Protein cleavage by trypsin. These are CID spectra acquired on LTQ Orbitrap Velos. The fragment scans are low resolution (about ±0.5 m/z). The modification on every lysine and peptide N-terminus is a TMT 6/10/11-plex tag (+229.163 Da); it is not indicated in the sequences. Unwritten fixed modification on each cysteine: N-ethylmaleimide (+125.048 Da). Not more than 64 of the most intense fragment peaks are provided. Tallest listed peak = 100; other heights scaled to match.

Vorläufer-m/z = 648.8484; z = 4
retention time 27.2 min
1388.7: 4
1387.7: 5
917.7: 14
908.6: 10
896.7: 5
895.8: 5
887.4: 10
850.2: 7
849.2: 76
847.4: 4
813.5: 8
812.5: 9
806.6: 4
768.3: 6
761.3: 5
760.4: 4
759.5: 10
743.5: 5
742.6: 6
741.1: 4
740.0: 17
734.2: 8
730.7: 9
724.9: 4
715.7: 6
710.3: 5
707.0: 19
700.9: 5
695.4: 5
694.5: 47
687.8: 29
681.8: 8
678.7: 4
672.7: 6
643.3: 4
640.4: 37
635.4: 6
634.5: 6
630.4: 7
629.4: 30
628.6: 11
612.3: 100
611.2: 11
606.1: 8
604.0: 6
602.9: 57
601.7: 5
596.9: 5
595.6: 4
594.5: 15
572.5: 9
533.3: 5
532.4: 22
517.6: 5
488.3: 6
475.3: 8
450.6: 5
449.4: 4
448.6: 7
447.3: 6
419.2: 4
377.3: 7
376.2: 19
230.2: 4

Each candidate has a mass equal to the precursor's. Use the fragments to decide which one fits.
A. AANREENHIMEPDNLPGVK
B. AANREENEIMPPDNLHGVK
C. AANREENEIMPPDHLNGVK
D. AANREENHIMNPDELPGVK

Result: C, AANREENEIMPPDHLNGVK. b and y ions with a match: 11 for A, 18 for B, 21 for C and 11 for D.

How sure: confident, 99%
Labelled peaks:
| m/z | ion |
|---|---|
| 376.2 | y(1) |
| 475.3 | y(2) |
| 532.4 | y(3) |
| 759.5 | y(5) |
| 602.9 | y(9)^2+ |
| 572.5 | b(8)^2+ |
| 1387.7 | b(10) |
| 694.5 | b(10)^2+ |
| 849.2 | b(13)^2+ |
| 917.7 | b(14)^2+ |
| 612.3 | b(14)^3+ |
| 687.8 | b(16)^3+ |
| 707.0 | b(17)^3+ |
| 740.0 | b(18)^3+ |
| 594.5 | y(9)-18^2+ |
| 908.6 | b(14)-18^2+ |
| 628.6 | b(9)^2+ or y(4)-18 |
| 377.3 | y(1) isotope |
| 533.3 | y(3) isotope |
| 760.4 | y(5) isotope |
| 1388.7 | b(10) isotope |